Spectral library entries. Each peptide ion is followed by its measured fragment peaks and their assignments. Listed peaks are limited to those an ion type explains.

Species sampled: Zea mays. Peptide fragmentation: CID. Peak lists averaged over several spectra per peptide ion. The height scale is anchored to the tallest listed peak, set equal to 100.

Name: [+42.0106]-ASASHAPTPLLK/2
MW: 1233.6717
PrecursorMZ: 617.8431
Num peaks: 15
244.125 19 a3
438.762 22 y8 2+
468.215 23 a5
470.327 33 y4
478.197 28 b5-H2O
496.206 56 b5
561.307 23 y11 2+
567.242 100 b6
668.425 91 y6
739.459 77 y7
747.335 45 b8-H2O
765.341 91 b8
876.519 45 y8
975.475 65 b10
1088.554 29 b11
Match confidence: 99%

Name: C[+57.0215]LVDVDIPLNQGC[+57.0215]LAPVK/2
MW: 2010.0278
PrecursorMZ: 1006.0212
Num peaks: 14
343.229 21 y3
373.185 19 b3
414.265 14 y4
488.210 32 b4
559.282 15 a5
587.277 32 b5
702.302 74 b6
744.399 9 y7
787.389 23 a7
815.385 100 b7
986.491 10 y9
997.502 15 prec-NH3 2+
1196.632 88 y11
1309.715 11 y12
Match confidence: 99%